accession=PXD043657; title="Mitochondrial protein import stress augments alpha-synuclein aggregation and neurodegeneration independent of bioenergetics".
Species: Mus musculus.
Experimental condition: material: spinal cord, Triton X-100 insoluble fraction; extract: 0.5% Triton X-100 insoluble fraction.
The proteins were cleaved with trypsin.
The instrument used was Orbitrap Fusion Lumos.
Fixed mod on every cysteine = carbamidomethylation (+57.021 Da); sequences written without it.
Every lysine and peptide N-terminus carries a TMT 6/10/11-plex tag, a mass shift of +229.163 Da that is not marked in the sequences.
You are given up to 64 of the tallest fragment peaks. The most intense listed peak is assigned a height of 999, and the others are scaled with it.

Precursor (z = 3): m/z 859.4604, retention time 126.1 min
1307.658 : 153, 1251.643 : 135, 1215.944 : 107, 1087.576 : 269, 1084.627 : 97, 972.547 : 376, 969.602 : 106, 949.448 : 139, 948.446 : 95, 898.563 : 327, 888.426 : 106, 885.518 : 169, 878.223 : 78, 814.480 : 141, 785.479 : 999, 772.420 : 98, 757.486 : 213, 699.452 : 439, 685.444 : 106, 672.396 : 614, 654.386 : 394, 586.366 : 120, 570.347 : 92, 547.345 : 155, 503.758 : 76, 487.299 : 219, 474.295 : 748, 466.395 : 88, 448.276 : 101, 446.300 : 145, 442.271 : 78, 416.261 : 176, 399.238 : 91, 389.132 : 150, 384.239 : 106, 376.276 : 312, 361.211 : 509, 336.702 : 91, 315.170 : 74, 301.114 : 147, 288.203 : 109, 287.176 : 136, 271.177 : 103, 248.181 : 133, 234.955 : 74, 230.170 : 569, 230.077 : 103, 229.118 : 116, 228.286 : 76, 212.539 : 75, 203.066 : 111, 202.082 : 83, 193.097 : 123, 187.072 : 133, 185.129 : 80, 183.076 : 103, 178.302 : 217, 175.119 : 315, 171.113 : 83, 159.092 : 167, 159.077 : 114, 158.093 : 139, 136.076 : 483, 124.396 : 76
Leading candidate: MLPTIIADNAGYDSADLVAQLR (prob. 0.99)
Modified residues: only the fixed ones; Molecular formula: C110[13C]4H187N28[15N]O36S; Monoisotopic mass: 2575.3519 Da; Precursor error: +2.9 ppm; Bond coverage: 18 of 21; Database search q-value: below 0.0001; Observed mass: 2575.359 Da
Marked peaks: 136.076: immonium Y | 158.093: y(1)-NH3 | 159.077: internal SA | 171.113: internal VA | 175.119: y(1) | 185.129: internal IA | 187.072: internal AD | 202.082: internal DN-CO | 203.066: internal DS | 229.118: internal DL | 230.077: internal DN | 230.170: whole tag | 271.177: y(2)-NH3 | 288.203: y(2) | 301.114: internal ADN | 361.211: b(1) | 389.132: internal DSAD | 399.238: y(3)-NH3 | 416.261: y(3) | 446.300: a(2) | 474.295: b(2) | 487.299: y(4) | 586.366: y(5) | 654.386: b(4)-H2O | 672.396: b(4) | 699.452: y(6) | 757.486: a(5) | 785.479: b(5) | 814.480: y(7) | 885.518: y(8) | 898.563: b(6) | 969.602: b(7) | 972.547: y(9) | 1084.627: b(8) | 1087.576: y(10) | 1307.658: y(12)